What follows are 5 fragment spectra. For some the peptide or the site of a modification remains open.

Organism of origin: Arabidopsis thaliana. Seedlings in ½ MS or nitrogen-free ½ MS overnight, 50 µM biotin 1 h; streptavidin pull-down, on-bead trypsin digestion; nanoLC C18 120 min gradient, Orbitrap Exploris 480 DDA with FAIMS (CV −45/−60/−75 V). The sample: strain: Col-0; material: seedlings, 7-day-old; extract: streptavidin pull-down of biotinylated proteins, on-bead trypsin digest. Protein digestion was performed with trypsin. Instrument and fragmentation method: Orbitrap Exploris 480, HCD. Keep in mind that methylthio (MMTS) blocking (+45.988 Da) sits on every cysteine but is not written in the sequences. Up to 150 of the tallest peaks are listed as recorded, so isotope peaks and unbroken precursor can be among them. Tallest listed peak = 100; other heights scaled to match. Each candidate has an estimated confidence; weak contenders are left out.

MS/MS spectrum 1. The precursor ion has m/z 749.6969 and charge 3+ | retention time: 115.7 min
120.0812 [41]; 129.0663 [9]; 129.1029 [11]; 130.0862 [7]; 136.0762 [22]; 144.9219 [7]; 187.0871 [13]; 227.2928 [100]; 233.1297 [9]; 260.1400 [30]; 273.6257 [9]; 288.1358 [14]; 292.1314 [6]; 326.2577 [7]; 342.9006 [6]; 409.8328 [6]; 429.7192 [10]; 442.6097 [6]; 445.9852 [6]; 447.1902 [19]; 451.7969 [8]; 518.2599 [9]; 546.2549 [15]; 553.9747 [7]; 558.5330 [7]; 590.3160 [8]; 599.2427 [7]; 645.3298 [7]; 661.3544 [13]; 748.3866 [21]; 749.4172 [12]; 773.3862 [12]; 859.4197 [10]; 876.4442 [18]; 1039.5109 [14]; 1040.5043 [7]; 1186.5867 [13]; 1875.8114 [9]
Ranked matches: {"TWPYADVVQFYQSAESNIK selected as M+1": "90%"}
Identified fragments:
| m/z | ion |
|---|---|
| 590.3160 | y5 |
| 661.3544 | y6 |
| 876.4442 | y8 |
| 1039.5109 | y9 |
| 1186.5867 | y10 |
| 288.1358 | b2 |
| 129.1029 | y1-H2O |
| 130.0862 | y1-NH3 |
| 859.4197 | y8-NH3 |
| 429.7192 | y8-H2O^2 |
| 260.1400 | a2 |
| 292.1314 | int(YQ) |
| 447.1902 | int(PYAD) |
| 546.2549 | int(PYADV) |
| 645.3298 | int(PYADVV) |
| 120.0812 | immonium F |
| 136.0762 | immonium Y |

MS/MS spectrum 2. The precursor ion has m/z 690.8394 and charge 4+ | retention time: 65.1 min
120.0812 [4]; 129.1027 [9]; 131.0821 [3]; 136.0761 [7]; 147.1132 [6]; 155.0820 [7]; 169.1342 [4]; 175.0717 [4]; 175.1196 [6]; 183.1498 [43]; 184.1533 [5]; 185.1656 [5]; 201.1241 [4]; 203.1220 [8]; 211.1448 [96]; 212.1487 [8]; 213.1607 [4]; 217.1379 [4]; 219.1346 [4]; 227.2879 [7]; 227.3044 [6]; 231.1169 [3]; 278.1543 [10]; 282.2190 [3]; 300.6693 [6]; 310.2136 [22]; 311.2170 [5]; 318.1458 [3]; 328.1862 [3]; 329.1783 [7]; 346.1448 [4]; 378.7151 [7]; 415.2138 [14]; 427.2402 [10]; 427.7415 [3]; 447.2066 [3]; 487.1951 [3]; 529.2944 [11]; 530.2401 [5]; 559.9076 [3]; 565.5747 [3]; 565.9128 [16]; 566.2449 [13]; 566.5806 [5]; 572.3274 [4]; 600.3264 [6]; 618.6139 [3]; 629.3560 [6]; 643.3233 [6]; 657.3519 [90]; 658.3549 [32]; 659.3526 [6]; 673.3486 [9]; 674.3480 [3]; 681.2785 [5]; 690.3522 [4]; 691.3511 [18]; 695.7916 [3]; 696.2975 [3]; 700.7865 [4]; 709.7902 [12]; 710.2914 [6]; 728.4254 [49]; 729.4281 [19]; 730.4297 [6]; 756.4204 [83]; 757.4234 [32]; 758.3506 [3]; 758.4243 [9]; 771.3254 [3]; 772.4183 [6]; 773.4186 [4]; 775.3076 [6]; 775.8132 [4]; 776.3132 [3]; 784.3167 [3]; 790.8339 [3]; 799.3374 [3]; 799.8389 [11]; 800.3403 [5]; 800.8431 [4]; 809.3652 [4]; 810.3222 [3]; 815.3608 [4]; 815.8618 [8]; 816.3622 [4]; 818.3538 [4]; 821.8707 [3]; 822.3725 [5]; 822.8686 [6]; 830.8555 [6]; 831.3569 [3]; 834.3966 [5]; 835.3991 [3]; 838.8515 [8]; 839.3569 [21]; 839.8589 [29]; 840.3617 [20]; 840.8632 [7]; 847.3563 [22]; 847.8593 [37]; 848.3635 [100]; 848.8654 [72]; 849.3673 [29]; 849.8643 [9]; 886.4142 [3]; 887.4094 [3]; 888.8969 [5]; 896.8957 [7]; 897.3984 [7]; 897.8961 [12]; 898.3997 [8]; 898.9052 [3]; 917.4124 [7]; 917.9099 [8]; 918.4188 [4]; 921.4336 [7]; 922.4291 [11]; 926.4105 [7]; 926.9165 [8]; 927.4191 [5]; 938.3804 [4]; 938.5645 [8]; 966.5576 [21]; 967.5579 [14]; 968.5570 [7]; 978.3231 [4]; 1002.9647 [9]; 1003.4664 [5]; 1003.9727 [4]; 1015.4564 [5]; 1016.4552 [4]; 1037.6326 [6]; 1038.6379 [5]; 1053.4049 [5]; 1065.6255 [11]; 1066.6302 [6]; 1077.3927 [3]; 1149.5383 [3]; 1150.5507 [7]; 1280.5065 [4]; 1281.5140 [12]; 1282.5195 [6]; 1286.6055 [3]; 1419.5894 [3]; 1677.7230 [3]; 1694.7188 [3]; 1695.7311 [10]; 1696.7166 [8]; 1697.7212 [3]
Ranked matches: {"RIMGAAGVPLVPGYH[+15.9949]GH[+15.9949]EQDIDHMK": "35%"}
Identified fragments:
| m/z | ion |
|---|---|
| 147.1132 | y1 |
| 278.1543 | y2 |
| 415.2138 | y3 |
| 530.2401 | y4 |
| 643.3233 | y5 |
| 758.3506 | y6 |
| 886.4142 | y7 |
| 1015.4564 | y8 |
| 771.3254 | y12^2 |
| 799.8389 | y13^2 |
| 1695.7311 | y14 |
| 848.3635 | y14^2 |
| 565.9128 | y14^3 |
| 897.8961 | y15^2 |
| 1002.9647 | y17^2 |
| 201.1241 | b3^2 |
| 529.2944 | b5 |
| 600.3264 | b6 |
| 300.6693 | b6^2 |
| 657.3519 | b7 |
| 329.1783 | b7^2 |
| 756.4204 | b8 |
| 378.7151 | b8^2 |
| 427.2402 | b9^2 |
| 966.5576 | b10 |
| 1065.6255 | b11 |
| 129.1027 | y1-H2O |
| 681.2785 | y11-NH3^2 |
| 790.8339 | y13-H2O^2 |
| 1677.7230 | y14-H2O |
| 839.3569 | y14-H2O^2 |
| 839.8589 | y14-NH3^2 |
| 888.8969 | y15-H2O^2 |
| 629.3560 | a7 |
| 728.4254 | a8 |
| 938.5645 | a10 |
| 1037.6326 | a11 |
| 155.0820 | int(PG) |
| 183.1498 | int(PL-CO) |
| 185.1656 | int(LV-CO) |
| 211.1448 | int(PL) |
| 213.1607 | int(LV) |
| 310.2136 | int(VPL) |
| 318.1458 | int(PGY) |
| 136.0761 | immonium Y |
| 184.1533 | int(PL-CO)+i |
| 212.1487 | int(PL)+i |
| 311.2170 | int(VPL)+i |
| 427.7415 | b9^2+i |
| 566.2449 | y14^3+i |
| 566.5806 | y14^3+2i |
| 658.3549 | b7+i |
| 659.3526 | b7+2i |
| 729.4281 | a8+i |
| 730.4297 | a8+2i |
| 757.4234 | b8+i |
| 758.4243 | b8+2i |
| 800.3403 | y13^2+i |
| 800.8431 | y13^2+2i |
| 840.3617 | y14-NH3^2+i |
| 840.8632 | y14-NH3^2+2i |
| 848.8654 | y14^2+i |
| 849.3673 | y14^2+2i |
| 849.8643 | y14^2+3i |
| 898.3997 | y15^2+i |
| 898.9052 | y15^2+2i |
| 967.5579 | b10+i |
| 968.5570 | b10+2i |
| 1003.4664 | y17^2+i |
| 1003.9727 | y17^2+2i |
| 1016.4552 | y8+i |
| 1038.6379 | a11+i |
| 1066.6302 | b11+i |

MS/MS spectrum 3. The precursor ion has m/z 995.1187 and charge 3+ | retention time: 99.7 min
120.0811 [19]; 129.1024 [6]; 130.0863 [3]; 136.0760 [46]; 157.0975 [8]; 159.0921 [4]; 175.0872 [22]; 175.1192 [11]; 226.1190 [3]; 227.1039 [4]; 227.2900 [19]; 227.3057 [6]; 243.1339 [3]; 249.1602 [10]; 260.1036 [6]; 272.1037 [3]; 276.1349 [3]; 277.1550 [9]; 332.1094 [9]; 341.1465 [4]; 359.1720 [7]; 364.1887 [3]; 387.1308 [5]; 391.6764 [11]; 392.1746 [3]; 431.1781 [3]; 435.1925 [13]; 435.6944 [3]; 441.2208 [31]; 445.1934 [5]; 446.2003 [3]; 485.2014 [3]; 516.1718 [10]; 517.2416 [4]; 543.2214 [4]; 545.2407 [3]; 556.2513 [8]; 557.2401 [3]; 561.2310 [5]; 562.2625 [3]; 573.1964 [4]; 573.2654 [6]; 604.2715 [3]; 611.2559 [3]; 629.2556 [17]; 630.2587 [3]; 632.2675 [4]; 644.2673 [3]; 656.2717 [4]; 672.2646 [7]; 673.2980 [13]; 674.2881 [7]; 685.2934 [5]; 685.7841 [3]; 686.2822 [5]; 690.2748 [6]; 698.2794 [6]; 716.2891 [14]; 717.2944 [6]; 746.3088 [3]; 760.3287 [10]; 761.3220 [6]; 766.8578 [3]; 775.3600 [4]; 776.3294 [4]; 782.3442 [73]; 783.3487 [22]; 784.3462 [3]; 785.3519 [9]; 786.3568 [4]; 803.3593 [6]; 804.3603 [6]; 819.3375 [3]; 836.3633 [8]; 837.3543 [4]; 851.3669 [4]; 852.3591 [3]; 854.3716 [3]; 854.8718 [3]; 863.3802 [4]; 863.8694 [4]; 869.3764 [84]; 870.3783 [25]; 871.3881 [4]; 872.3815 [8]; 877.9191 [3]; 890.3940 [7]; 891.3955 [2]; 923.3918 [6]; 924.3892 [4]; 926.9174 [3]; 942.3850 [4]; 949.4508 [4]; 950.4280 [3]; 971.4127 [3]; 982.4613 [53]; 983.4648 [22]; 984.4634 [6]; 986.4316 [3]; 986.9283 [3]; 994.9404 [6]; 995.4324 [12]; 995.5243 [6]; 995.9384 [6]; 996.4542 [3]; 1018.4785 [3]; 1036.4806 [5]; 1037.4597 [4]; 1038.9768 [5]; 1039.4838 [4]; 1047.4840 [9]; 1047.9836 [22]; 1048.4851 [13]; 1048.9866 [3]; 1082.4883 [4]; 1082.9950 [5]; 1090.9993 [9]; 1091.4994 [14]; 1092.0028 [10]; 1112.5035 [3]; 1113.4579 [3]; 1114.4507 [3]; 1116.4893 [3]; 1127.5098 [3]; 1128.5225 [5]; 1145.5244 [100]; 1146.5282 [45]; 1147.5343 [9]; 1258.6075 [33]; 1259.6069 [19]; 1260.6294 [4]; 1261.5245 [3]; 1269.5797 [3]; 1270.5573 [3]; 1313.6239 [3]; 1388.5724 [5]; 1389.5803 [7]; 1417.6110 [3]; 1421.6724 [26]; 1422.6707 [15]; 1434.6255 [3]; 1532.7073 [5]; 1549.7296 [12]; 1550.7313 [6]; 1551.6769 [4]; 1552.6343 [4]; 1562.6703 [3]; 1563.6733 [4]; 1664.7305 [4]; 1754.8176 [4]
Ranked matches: {"VGW[+15.9949]SDEISPENGFQYIYLSPEDHER": "90%"}
Identified fragments:
| m/z | ion |
|---|---|
| 175.1192 | y1 |
| 441.2208 | y3 |
| 556.2513 | y4 |
| 685.2934 | y5 |
| 782.3442 | y6 |
| 391.6764 | y6^2 |
| 869.3764 | y7 |
| 435.1925 | y7^2 |
| 982.4613 | y8 |
| 1145.5244 | y9 |
| 573.2654 | y9^2 |
| 1258.6075 | y10 |
| 1421.6724 | y11 |
| 1549.7296 | y12 |
| 1047.4840 | y17^2 |
| 1090.9993 | y18^2 |
| 1269.5797 | y21^2 |
| 157.0975 | b2 |
| 359.1720 | b3 |
| 561.2310 | b5 |
| 690.2748 | b6 |
| 803.3593 | b7 |
| 890.3940 | b8 |
| 1116.4893 | b10 |
| 1434.6255 | b13 |
| 1562.6703 | b14 |
| 851.3669 | y7-H2O |
| 1127.5098 | y9-H2O |
| 1532.7073 | y12-NH3 |
| 766.8578 | y12-NH3^2 |
| 1038.9768 | y17-NH3^2 |
| 1082.4883 | y18-NH3^2 |
| 543.2214 | b5-H2O |
| 672.2646 | b6-H2O |
| 785.3519 | b7-H2O |
| 872.3815 | b8-H2O |
| 129.1024 | a2 |
| 775.3600 | a7 |
| 227.1039 | int(PE) |
| 243.1339 | int(EI) |
| 249.1602 | int(YI-CO) |
| 260.1036 | int(GW[+15.9949]) |
| 276.1349 | int(FQ) |
| 277.1550 | int(YI) |
| 332.1094 | int(SDE) |
| 341.1465 | int(PEN) |
| 364.1887 | int(YLS) |
| 445.1934 | int(SDEI) |
| 545.2407 | int(PENGF) |
| 673.2980 | int(PENGFQ) |
| 120.0811 | immonium F |
| 136.0760 | immonium Y |
| 159.0921 | immonium W |
| 392.1746 | y6^2+i |
| 435.6944 | y7^2+i |
| 446.2003 | int(SDEI)+i |
| 783.3487 | y6+i |
| 784.3462 | y6+2i |
| 786.3568 | b7-H2O+i |
| 804.3603 | b7+i |
| 870.3783 | y7+i |
| 871.3881 | y7+2i |
| 891.3955 | b8+i |
| 983.4648 | y8+i |
| 984.4634 | y8+2i |
| 1039.4838 | y17-NH3^2+i |
| 1047.9836 | y17^2+i |
| 1048.4851 | y17^2+2i |
| 1048.9866 | y17^2+3i |
| 1082.9950 | y18-NH3^2+i |
| 1091.4994 | y18^2+i |
| 1092.0028 | y18^2+2i |
| 1146.5282 | y9+i |
| 1147.5343 | y9+2i |
| 1259.6069 | y10+i |
| 1422.6707 | y11+i |
| 1550.7313 | y12+i |
| 1563.6733 | b14+i |

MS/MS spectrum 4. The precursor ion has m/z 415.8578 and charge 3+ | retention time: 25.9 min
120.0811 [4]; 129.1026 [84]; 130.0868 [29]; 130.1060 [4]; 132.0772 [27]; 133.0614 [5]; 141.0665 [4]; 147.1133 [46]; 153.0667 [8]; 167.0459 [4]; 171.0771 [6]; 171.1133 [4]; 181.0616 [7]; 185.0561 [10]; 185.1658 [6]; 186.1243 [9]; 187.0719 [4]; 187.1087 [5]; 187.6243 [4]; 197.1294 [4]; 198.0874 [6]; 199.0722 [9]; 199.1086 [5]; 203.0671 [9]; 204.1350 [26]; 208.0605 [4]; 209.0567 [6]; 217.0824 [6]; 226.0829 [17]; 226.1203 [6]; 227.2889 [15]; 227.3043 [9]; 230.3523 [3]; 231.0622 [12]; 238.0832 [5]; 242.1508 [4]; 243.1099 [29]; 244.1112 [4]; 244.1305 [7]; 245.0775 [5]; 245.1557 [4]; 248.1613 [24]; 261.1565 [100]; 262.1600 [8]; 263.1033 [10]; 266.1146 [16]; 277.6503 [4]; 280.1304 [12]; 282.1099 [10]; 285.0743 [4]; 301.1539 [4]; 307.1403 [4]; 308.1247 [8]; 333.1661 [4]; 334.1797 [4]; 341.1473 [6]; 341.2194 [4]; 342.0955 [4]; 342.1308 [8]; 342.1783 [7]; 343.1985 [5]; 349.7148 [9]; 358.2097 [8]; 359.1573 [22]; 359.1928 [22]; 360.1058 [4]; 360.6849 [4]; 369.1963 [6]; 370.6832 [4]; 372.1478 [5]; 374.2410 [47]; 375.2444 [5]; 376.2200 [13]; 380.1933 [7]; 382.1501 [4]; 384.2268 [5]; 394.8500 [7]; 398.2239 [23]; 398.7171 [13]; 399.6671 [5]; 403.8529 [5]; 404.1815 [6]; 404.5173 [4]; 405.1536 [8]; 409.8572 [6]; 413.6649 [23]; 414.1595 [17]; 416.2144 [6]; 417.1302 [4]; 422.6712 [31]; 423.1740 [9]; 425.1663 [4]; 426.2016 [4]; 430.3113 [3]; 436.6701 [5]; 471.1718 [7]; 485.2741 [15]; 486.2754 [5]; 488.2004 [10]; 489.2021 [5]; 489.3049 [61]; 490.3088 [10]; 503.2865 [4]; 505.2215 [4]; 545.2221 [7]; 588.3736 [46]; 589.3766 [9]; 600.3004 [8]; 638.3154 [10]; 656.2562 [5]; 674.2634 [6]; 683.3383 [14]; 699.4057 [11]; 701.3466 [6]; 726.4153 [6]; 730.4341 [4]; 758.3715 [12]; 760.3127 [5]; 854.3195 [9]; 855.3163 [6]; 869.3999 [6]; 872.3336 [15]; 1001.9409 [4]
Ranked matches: {"KDDEGES[-18.0106]ELGGK": "60%", "KDDEGESE[-18.0106]LGGK": "20%", "KDDEGE[-18.0106]SELGGK": "10%"}
Same sequence; the site is what is uncertain.
Identified fragments for the first candidate:
| m/z | ion |
|---|---|
| 147.1133 | y1 |
| 204.1350 | y2 |
| 261.1565 | y3 |
| 374.2410 | y4 |
| 187.6243 | y4^2 |
| 503.2865 | y5 |
| 701.3466 | y7 |
| 758.3715 | y8 |
| 244.1305 | b2 |
| 359.1573 | b3 |
| 488.2004 | b4 |
| 545.2221 | b5 |
| 674.2634 | b6 |
| 372.1478 | b7^2 |
| 872.3336 | b8 |
| 436.6701 | b8^2 |
| 129.1026 | y1-H2O |
| 130.0868 | y1-NH3 |
| 186.1243 | y2-H2O |
| 187.1087 | y2-NH3 |
| 485.2741 | y5-H2O |
| 277.6503 | y6-H2O^2 |
| 683.3383 | y7-H2O |
| 370.6832 | y8-H2O^2 |
| 869.3999 | y9-H2O |
| 226.1203 | b2-H2O |
| 341.1473 | b3-H2O |
| 342.1308 | b3-NH3 |
| 171.0771 | b3-H2O^2 |
| 471.1718 | b4-NH3 |
| 656.2562 | b6-H2O |
| 854.3195 | b8-H2O |
| 409.8572 | precursor-H2O^3 |
| 342.0955 | int(DDE-H2O) |
| 360.1058 | int(DDE) |
| 130.1060 | y1-H2O+i |
| 262.1600 | y3+i |
| 375.2444 | y4+i |
| 486.2754 | y5-H2O+i |
| 489.2021 | b4+i |
| 855.3163 | b8-H2O+i |

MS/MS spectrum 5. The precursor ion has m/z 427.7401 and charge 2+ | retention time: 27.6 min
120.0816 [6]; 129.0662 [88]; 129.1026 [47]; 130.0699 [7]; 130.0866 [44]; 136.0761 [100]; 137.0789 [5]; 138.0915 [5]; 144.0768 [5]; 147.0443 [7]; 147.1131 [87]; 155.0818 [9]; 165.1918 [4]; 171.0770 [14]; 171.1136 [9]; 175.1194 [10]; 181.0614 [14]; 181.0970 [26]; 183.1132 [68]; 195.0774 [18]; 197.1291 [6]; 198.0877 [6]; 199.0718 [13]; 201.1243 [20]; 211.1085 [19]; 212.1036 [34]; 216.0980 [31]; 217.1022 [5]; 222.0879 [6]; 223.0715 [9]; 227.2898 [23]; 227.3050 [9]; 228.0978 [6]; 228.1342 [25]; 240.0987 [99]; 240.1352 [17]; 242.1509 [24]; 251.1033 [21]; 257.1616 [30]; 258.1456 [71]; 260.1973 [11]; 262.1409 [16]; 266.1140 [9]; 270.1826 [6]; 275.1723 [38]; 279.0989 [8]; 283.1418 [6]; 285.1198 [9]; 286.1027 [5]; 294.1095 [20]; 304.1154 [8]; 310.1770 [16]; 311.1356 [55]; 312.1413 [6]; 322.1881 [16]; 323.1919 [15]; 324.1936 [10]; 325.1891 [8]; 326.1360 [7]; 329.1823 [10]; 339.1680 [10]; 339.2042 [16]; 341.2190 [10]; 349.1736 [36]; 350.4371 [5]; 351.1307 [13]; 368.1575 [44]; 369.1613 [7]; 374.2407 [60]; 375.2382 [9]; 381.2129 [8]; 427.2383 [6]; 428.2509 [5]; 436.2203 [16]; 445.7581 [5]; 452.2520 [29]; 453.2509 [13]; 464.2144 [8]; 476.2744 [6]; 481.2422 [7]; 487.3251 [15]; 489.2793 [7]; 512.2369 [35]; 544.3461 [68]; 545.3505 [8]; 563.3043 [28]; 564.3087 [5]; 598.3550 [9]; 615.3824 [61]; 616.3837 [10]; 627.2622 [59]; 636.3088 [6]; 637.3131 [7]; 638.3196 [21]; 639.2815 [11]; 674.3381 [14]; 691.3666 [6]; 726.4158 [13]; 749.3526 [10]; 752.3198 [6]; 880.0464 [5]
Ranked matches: {"[-18.0106]-EQAGLVQK": "75%"}
Identified fragments:
| m/z | ion |
|---|---|
| 147.1131 | y1 |
| 275.1723 | y2 |
| 374.2407 | y3 |
| 487.3251 | y4 |
| 544.3461 | y5 |
| 615.3824 | y6 |
| 240.0987 | b2 |
| 311.1356 | b3 |
| 368.1575 | b4 |
| 481.2422 | b5 |
| 129.1026 | y1-H2O |
| 130.0866 | y1-NH3 |
| 257.1616 | y2-H2O |
| 258.1456 | y2-NH3 |
| 598.3550 | y6-NH3 |
| 726.4158 | y7-NH3 |
| 222.0879 | b2-H2O |
| 223.0715 | b2-NH3 |
| 294.1095 | b3-NH3 |
| 351.1307 | b4-NH3 |
| 464.2144 | b5-NH3 |
| 212.1036 | a2 |
| 283.1418 | a3 |
| 242.1509 | int(AGL) |
| 270.1826 | int(GLV) |
| 341.2190 | int(LVQ) |
| 312.1413 | b3+i |
| 369.1613 | b4+i |
| 545.3505 | y5+i |
| 616.3837 | y6+i |